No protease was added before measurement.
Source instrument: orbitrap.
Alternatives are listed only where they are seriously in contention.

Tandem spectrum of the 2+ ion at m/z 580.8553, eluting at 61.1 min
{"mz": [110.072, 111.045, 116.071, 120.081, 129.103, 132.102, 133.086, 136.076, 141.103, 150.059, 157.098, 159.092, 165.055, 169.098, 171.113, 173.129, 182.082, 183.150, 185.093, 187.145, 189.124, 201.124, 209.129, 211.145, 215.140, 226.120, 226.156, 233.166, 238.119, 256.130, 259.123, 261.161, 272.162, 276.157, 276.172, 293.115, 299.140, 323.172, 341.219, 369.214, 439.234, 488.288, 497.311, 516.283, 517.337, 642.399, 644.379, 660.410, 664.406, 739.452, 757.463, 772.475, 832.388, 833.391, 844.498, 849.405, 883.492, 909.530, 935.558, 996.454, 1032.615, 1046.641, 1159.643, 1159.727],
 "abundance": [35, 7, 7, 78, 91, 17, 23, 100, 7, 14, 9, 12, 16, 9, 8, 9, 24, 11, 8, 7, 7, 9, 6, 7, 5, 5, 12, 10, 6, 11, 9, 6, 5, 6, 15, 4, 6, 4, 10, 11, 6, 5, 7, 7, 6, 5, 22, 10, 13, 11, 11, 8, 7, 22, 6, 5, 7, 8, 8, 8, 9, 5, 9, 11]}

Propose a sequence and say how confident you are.
KPSAIFKISGL [0.99]

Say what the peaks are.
{"132.102": "y1", "189.124": "y2", "276.157": "y3", "517.337": "y5", "664.406": "y6", "935.558": "y9", "1032.615": "y10", "226.156": "b2", "497.311": "b5", "644.379": "b6", "772.475": "b7", "171.113": "y2-H2O", "209.129": "b2-NH3", "238.119": "int PSA-H2O", "256.130": "int PSA", "272.162": "int SAI", "369.214": "int PSAI", "516.283": "int PSAIF", "120.081": "imm F"}

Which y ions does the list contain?
y1, y2, y3, y5, y6, y9 and y10.

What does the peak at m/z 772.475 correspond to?
m/z 772.475 represents b7, namely the first 7 residues (KPSAIFK), charge 1+.

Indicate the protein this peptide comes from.
Protein Hikeshi (HIKESHI, Q53FT3), residues 77 to 87.

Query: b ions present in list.
b2, b5, b6 and b7.